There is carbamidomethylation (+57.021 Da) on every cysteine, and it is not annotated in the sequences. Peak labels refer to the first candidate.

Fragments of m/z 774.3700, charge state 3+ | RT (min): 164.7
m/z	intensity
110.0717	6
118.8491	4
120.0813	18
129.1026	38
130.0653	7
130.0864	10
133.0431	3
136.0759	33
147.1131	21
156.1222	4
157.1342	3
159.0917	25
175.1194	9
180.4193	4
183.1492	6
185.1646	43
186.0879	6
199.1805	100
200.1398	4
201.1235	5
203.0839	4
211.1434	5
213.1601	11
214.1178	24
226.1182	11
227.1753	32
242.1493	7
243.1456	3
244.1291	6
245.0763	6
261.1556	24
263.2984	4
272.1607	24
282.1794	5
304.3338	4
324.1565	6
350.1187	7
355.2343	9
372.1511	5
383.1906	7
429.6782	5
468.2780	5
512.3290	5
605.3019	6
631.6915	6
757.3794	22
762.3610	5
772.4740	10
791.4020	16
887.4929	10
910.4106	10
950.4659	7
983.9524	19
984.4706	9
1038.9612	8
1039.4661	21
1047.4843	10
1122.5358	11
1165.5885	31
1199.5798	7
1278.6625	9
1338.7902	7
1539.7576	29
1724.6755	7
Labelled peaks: 199.1805 a2; 129.1026 y1-H2O; 136.0759 immonium Y; 227.1753 b2; 159.0917 immonium W; 261.1556 y2; 147.1131 y1; 1039.4661 y16-NH3++; 983.9524 y15++; 120.0813 immonium F; 1122.5358 y9; 130.0864 y1-NH3; 910.4106 y14++; 355.2343 b3; 1278.6625 y10; 1038.9612 y16-H2O++; 242.1493 int LQ; 1199.5798 b9; 110.0717 immonium H; 605.3019 y5; 245.0763 int EN(+0.98); 244.1291 y2-NH3; 243.1456 y2-H2O; 133.0431 immonium C(cam)
Possible identities: {"LLQFCEN(+0.98)HRPAYWGTWNK": 0.90}
Modifications: deamidation on N7 | Calculated monoisotopic mass: 2320.0848 Da | Protein match: Chromatin assembly factor 1 subunit A (CHAF1A, Q13111) | Location: 559-576 | Species: Homo sapiens | Observed mass: 2320.088 Da

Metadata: Taxonomy: Homo sapiens. Sample conditions: strain: HEK293T; material: cells; method: Q Exactive, data-dependent MS/MS. The peptides result from digestion with trypsin. Ion dissociation was performed by HCD.